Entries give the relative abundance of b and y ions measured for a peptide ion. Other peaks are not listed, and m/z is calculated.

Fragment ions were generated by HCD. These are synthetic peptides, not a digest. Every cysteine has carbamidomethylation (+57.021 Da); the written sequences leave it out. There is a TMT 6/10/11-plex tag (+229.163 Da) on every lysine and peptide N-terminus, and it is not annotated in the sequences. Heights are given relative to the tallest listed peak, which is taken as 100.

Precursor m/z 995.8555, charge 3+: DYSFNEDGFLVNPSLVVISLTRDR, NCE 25
175.119|42 y1,
290.146|3 y2,
345.197|19 b1,
374.209|3 y6++,
430.751|4 y7++,
508.260|8 b2,
529.819|3 y9++,
547.295|2 y4,
586.362|5 y10++,
595.292|11 b3,
678.404|28 y12++,
735.425|17 y13++,
742.361|12 b4,
747.411|5 y6,
784.960|7 y14++,
841.502|8 y15++,
856.404|10 b5,
860.495|5 y7,
915.036|3 y16++,
943.547|100 y17++,
959.563|7 y8,
985.446|10 b6,
1001.060|11 y18++

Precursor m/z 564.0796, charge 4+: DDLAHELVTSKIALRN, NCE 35
345.197|4 b1,
391.206|65 b5++,
455.727|95 b6++,
460.224|36 b2,
472.316|3 y6++,
473.283|4 y4,
512.269|25 b7++,
515.832|11 y7++,
537.324|26 y12+++,
556.650|3 b11+++,
561.803|8 b8++,
566.356|52 y8++,
573.308|30 b3,
586.367|3 y5,
615.890|68 y9++,
618.024|3 b13+++,
644.345|100 b4,
672.432|85 y10++,
736.954|68 y11++,
781.404|4 b5,
805.483|5 y12++,
1131.705|3 y8

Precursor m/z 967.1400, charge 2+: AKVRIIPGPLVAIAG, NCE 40
147.076|5 y2,
260.160|2 y3,
301.207|4 b1,
618.931|4 b7++,
638.411|2 y13++,
647.442|22 b8++,
658.465|6 b2,
695.969|30 b9++,
752.511|100 b10++,
757.534|4 b3,
794.477|1 y9,
802.045|74 b11++,
837.563|46 b12++,
894.105|8 b13++,
913.635|5 b4,
929.624|2 b14++,
1026.719|3 b5,
1139.803|6 b6,
1275.815|2 y13,
1293.877|6 b8,
1504.014|3 b10,
1603.082|3 b11,
1633.073|1 y14,
1674.120|2 b12

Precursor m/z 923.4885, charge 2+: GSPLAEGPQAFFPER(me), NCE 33
189.135|59 y1,
287.192|28 b1,
318.177|2 y2,
374.224|100 b2,
415.230|31 y3,
471.276|3 b3,
562.298|14 y4,
584.361|38 b4,
655.398|43 b5,
709.367|11 y5,
736.880|8 y13++,
780.404|11 y6,
784.440|74 b6,
841.462|34 b7,
1005.515|17 y8,
1062.537|53 y9,
1066.573|11 b9,
1137.610|15 b10,
1191.579|18 y10,
1262.616|17 y11,
1284.679|17 b11,
1375.700|5 y12,
1431.747|16 b12,
1472.753|30 y13,
1559.785|5 y14,
1657.842|5 b14

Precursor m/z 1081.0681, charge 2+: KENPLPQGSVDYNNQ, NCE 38
147.076|9 y1,
261.119|16 y2,
375.162|6 y3,
587.428|44 b1,
633.385|20 b7++,
661.895|15 b8++,
705.411|24 b9++,
716.471|42 b2,
754.945|6 b10++,
812.459|45 b11++,
830.514|100 b3,
893.991|3 b12++,
896.374|1 y8,
927.566|47 b4,
951.012|4 b13++,
1008.034|1 b14++,
1040.651|97 b5,
1121.486|8 y10,
1137.703|1 b6,
1265.762|7 b7,
1322.783|3 b8,
1409.815|3 b9,
1508.884|1 b10,
1623.911|3 b11

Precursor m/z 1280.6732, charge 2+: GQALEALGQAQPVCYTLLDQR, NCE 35
175.119|16 y1,
287.192|8 b1,
303.178|100 y2,
415.250|21 b2,
418.204|6 y3,
486.287|30 b3,
531.289|5 y4,
599.371|26 b4,
644.373|5 y5,
728.414|50 b5,
745.420|6 y6,
799.451|43 b6,
908.484|5 y7,
912.535|31 b7,
969.557|15 b8,
1068.514|10 y8,
1097.615|19 b9,
1168.652|17 b10,
1264.635|32 y10,
1296.711|29 b11,
1392.694|7 y11,
1463.731|10 y12,
1492.832|4 b13,
1591.790|3 y13,
1648.811|16 y14,
1761.895|6 y15,
1815.926|2 b15,
1832.932|7 y16,
1961.975|3 y17

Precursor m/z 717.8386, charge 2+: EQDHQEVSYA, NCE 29
253.118|5 y2,
340.150|3 y3,
434.212|30 b5++,
439.219|1 y4,
487.271|1 b2,
498.733|100 b6++,
548.267|56 b7++,
568.261|1 y5,
591.783|36 b8++,
602.298|12 b3,
673.315|5 b9++,
739.357|15 b4,
867.416|7 b5,
996.458|5 b6,
1095.527|3 b7

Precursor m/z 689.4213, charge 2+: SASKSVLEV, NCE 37
118.086|1 y1,
247.129|1 y2,
317.202|17 b1,
388.239|10 b2,
416.768|12 b4++,
460.284|43 b5++,
475.271|7 b3,
509.818|99 b6++,
566.361|83 b7++,
630.882|100 b8++,
832.529|3 b4,
903.571|4 y6,
919.561|3 b5,
990.603|7 y7,
1018.630|3 b6,
1061.640|5 y8,
1131.714|2 b7